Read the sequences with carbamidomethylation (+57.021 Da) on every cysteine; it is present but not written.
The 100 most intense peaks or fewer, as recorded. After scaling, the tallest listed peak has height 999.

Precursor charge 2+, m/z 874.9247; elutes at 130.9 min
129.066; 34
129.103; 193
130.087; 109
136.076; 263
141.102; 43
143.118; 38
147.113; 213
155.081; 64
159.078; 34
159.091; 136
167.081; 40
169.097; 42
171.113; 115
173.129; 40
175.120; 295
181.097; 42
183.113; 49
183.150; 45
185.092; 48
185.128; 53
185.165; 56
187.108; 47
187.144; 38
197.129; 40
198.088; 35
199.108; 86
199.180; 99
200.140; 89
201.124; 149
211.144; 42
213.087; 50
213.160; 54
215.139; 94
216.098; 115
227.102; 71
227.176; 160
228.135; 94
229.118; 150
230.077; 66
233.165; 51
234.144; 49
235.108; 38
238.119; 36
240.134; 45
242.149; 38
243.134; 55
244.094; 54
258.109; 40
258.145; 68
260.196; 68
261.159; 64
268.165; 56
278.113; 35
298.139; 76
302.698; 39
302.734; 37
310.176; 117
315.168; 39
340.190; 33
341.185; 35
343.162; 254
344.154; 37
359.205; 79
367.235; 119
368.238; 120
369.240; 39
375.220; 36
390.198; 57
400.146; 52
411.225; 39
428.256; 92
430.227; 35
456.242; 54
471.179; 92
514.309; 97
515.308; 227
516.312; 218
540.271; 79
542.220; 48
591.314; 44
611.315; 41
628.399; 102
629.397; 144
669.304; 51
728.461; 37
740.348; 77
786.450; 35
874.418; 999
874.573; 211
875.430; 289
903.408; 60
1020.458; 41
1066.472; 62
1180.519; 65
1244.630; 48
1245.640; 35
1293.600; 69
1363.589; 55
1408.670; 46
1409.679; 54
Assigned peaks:
y1 +K	147.113
y2 +Y	310.176
y4 +TE	540.271
y5 +E	669.304
y6 +A	740.348
y7 +Y	903.408
y8 +Y	1066.472
y9 +N	1180.519
y10 +L	1293.600
b2 +LD	229.118
b3 +N	343.162
b4 +I	456.242
y1-H2O	129.103
y1-NH3	130.087
a2	201.124
a3	315.168
imm Y	136.076
Shortlist:
1. LDNILNYYAETEYK	99%
Modifications: none | Chemical formula: C80H117N17O27 | Theoretical neutral mass: 1747.8305 Da | Intensity explained: 23% | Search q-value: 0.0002 | Stretches of unproven order: L1-D2, T11-E12

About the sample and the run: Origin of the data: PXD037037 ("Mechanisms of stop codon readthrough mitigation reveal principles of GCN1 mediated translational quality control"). The study covers Caenorhabditis elegans and Homo sapiens. The protease here was trypsin. Instrument: Q Exactive HF; fragmentation: HCD.